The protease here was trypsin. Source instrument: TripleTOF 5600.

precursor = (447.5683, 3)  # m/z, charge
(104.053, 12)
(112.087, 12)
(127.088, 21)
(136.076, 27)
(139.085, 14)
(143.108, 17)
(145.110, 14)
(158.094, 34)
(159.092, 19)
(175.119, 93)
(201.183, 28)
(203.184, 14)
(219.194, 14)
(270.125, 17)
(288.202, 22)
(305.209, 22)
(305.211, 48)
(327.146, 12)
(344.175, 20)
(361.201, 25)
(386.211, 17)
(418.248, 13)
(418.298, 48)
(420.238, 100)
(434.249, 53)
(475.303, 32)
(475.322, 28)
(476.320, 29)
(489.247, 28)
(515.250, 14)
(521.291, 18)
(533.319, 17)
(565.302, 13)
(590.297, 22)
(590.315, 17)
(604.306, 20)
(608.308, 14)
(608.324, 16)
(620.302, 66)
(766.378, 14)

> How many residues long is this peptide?
8 amino acid residues.

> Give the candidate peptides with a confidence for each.
(itraq8)-DTSIMQWR
Confidence: secure

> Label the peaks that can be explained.
b(1) (420.24) | y(1) (175.12) | y(4) (620.30) | y(1)-NH3 (158.09) | y(2) (361.20) | y(2)-NH3 (344.18) | immonium W (159.09) | b(2) (521.29) | b(3)-H2O (590.32) | b(3) (608.32) | immonium R-NH3 (112.09) | immonium M (104.05)

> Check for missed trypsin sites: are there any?
Zero.

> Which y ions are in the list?
y1, y2 and y4.